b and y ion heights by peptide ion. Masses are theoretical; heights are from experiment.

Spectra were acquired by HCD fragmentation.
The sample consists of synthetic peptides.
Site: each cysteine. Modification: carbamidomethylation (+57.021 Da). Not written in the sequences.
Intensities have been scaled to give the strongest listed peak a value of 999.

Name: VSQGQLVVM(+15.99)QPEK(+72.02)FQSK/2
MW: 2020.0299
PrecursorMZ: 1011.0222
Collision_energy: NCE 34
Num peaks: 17
147.113 60 y1
187.108 49 b2
234.145 231 y2
315.166 64 b3
362.203 142 y3
372.188 101 b4
500.246 141 b5
509.272 512 y4
613.330 230 b6
709.388 302 y5
712.399 110 b7
935.483 999 y7
1063.542 178 y8
1210.577 278 y9
1309.646 361 y10
1408.714 207 y11
1521.798 110 y12

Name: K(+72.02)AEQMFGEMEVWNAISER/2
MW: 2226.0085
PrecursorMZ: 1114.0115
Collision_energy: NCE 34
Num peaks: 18
175.119 355 y1
272.160 469 b2
304.162 70 y2
391.194 447 y3
401.203 562 b3
504.278 167 y4
529.262 194 b4
575.315 225 y5
660.302 89 b5
689.358 283 y6
875.437 558 y7
974.505 410 y8
1103.548 264 y9
1234.589 422 y10
1363.631 210 y11
1420.653 999 y12
1567.721 650 y13
1698.761 230 y14

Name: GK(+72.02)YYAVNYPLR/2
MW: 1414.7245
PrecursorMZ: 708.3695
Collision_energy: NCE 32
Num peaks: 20
175.119 124 y1
258.145 999 b2
288.203 17 y2
381.219 4 y6^2
385.256 226 y3
421.208 323 b3
516.245 3 b8^2
548.319 125 y4
584.271 24 b4
621.314 4 b10^2
655.309 28 b5
662.362 287 y5
679.859 5 y10^2
754.377 5 b6
761.430 293 y6
832.468 537 y7
868.420 1 b7
995.531 603 y8
1031.483 9 b8
1158.594 725 y9

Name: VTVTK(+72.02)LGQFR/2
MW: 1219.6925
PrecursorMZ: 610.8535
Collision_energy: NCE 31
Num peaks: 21
175.119 315 y1
201.123 715 b2
300.192 65 b3
322.187 164 y2
401.239 171 b4
410.737 48 y6^2
450.246 64 y3
450.263 6 b8^2
461.261 243 y7^2
507.267 724 y4
510.795 17 y8^2
561.319 6 y9^2
601.356 59 b5
620.352 806 y5
714.440 24 b6
771.461 2 b7
820.468 460 y6
899.520 2 b8
921.515 999 y7
1020.584 447 y8
1121.631 92 y9

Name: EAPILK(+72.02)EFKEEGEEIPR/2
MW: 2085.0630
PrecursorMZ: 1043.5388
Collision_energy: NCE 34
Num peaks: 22
175.119 390 y1
201.087 244 b2
272.172 455 y2
298.140 326 b3
385.256 296 y3
411.224 163 b4
514.298 168 y4
524.308 70 b5
643.341 43 y5
700.362 419 y6
724.424 47 b6
781.888 101 y12^2
829.405 337 y7
838.430 166 y13^2
943.499 246 y15^2
958.448 441 y8
1086.543 488 y9
1233.611 806 y10
1362.654 999 y11
1562.770 737 y12
1675.854 395 y13
1788.938 61 y14